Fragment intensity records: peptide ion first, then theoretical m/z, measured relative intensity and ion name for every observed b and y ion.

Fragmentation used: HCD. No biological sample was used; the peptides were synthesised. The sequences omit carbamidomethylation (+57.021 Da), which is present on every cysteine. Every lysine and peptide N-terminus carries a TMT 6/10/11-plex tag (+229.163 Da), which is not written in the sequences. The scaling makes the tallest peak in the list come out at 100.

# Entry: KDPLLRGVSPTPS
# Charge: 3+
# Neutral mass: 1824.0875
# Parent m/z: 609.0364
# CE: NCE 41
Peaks
203.103, 72 y2
294.218, 5 b1 2+
304.150, 1 y3
351.731, 100 b2 2+
400.258, 2 b3 2+
456.800, 8 b4 2+
513.342, 6 b5 2+
587.428, 5 b1
591.392, 5 b6 2+
619.903, 3 b7 2+
669.437, 2 b8 2+
702.455, 29 b2
712.953, 5 b9 2+
761.479, 1 b10 2+
1025.676, 1 b5
1123.647, 11 y11

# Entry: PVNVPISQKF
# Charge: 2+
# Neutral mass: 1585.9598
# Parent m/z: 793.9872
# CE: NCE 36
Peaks
166.086, 3 y1
426.291, 20 b2
523.344, 20 y2
540.334, 86 b3
639.403, 49 b4
651.403, 9 y3
711.448, 9 b9 2+
736.456, 3 b5
738.435, 31 y4
849.540, 8 b6
851.519, 4 y5
936.572, 6 b7
948.572, 100 y6
1047.640, 11 y7
1064.630, 4 b8
1161.683, 13 y8
1260.751, 3 y9

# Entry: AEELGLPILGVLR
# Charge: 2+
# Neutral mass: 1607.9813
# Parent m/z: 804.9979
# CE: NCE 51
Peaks
175.119, 59 y1
288.203, 8 y2
301.207, 39 b1
384.261, 1 y7 2+
387.271, 2 y3
430.250, 49 b2
444.293, 7 y4
557.377, 5 y5
559.292, 74 b3
670.461, 1 y6
672.377, 30 b4
729.398, 100 b5
767.514, 7 y7
842.482, 27 b6
937.619, 2 y9
939.535, 2 b7
1050.703, 2 y10

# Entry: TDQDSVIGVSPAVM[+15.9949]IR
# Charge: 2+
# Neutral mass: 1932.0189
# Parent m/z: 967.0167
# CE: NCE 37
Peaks
175.119, 50 y1
288.203, 16 y2
331.218, 27 b1
435.238, 2 y3
446.245, 100 b2
574.303, 17 b3
689.330, 91 b4
702.397, 3 y6
776.362, 49 b5
789.429, 4 y7
875.431, 54 b6
945.519, 6 y9
988.515, 35 b7
1045.536, 36 b8
1058.603, 3 y10
1144.605, 27 b9
1231.637, 17 b10
1244.703, 3 y12
1399.727, 5 b12
1487.789, 1 y14
1498.795, 2 b13
1758.915, 1 b15

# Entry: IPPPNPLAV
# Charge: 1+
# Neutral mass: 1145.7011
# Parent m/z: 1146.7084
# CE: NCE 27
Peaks
343.254, 6 b1
399.260, 2 y4
440.307, 3 b2
610.356, 4 y6
707.409, 10 y7
748.456, 4 b5
804.461, 100 y8
958.592, 2 b7
1029.629, 2 b8

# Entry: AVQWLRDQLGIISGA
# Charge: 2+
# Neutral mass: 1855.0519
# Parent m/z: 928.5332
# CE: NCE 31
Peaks
147.076, 3 y2
234.108, 11 y3
301.207, 21 b1
347.193, 9 y4
400.276, 21 b2
517.298, 2 y6
528.334, 14 b3
549.817, 22 b7 2+
613.846, 9 b8 2+
670.388, 11 b9 2+
698.899, 43 b10 2+
714.414, 7 b4
755.441, 100 b11 2+
758.441, 3 y8
811.983, 99 b12 2+
827.498, 8 b5
855.499, 50 b13 2+
884.009, 21 b14 2+
1029.569, 4 y10
1098.626, 7 b7
1142.653, 5 y11
1226.684, 2 b8
1328.732, 6 y12
1339.768, 5 b9
1396.790, 4 b10
1456.791, 8 y13
1509.874, 8 b11
1555.859, 7 y14
1622.958, 1 b12

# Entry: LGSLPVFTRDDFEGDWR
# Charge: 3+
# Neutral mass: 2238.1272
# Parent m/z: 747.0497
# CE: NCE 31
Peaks
175.119, 6 y1
343.254, 6 b1
361.198, 100 y2
487.308, 3 b3
533.247, 3 y4
600.392, 10 b4
658.382, 6 b10 2+
715.896, 19 b11 2+
796.513, 3 b6
809.358, 6 y6
853.951, 6 b13 2+
939.975, 100 b15 2+
948.947, 3 y16 2+

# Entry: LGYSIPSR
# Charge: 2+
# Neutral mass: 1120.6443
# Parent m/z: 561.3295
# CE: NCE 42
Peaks
175.119, 100 y1
262.151, 4 y2
343.254, 18 b1
359.204, 29 y3
400.276, 17 b2
472.288, 8 y4
559.320, 11 y5
563.339, 30 b3
650.371, 74 b4
722.383, 4 y6
763.455, 15 b5
779.405, 24 y7

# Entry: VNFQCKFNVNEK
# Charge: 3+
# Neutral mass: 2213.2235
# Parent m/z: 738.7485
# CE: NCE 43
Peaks
329.239, 100 b1
376.276, 88 y1
443.282, 82 b2
505.318, 27 y2
590.350, 28 b3
618.352, 13 b6 2+
619.361, 46 y3
668.903, 2 y7 2+
691.886, 7 b7 2+
718.409, 43 b4
748.918, 20 y8 2+
798.442, 5 b9 2+
812.948, 2 y9 2+
832.473, 16 y5
855.464, 4 b10 2+
878.439, 12 b5
886.482, 3 y10 2+
919.985, 1 b11 2+
943.503, 5 y11 2+
979.541, 12 y6

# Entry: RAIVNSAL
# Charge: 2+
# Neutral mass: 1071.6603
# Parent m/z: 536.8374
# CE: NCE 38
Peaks
132.102, 30 y1
203.139, 16 y2
335.234, 12 b4 2+
386.271, 5 b1
392.256, 52 b5 2+
435.772, 100 b6 2+
471.290, 65 b7 2+
570.393, 7 b3
669.461, 12 b4
783.504, 19 b5
870.536, 17 b6
941.573, 7 b7